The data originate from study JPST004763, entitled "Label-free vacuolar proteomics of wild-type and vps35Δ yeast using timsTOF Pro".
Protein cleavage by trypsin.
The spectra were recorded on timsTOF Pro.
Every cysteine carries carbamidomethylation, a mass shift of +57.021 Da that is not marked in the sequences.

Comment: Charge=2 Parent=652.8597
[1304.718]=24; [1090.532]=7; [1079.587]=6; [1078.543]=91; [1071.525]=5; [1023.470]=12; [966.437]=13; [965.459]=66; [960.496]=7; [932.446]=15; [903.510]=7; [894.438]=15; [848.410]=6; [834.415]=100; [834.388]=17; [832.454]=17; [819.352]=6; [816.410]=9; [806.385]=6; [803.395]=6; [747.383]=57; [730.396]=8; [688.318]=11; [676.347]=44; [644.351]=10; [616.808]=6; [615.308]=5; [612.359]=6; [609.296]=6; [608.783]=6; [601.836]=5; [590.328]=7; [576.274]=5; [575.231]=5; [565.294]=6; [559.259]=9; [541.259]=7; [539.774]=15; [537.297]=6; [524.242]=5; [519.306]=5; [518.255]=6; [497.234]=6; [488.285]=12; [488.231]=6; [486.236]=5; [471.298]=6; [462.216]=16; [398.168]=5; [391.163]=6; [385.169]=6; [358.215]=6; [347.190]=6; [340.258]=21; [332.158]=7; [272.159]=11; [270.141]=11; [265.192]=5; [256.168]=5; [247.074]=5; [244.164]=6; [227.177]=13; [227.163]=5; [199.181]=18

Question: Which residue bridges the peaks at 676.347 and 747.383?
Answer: The step is 71.036; alanine (A) has residue mass 71.037 and matches it.

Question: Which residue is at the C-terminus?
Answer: Lysine, i.e. K.

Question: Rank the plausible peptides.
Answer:
- IIIMSATLDAEK (confidence 0.99)

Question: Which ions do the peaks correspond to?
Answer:
347.190: y3
462.216: y4
676.347: y6
747.383: y7
834.415: y8
965.459: y9
1078.543: y10
539.774: y10++
227.177: b2
340.258: b3
471.298: b4
816.410: y8-H2O
199.181: a2
644.351: p-NH3++
358.215: int(IIM)
391.163: int(MSAT)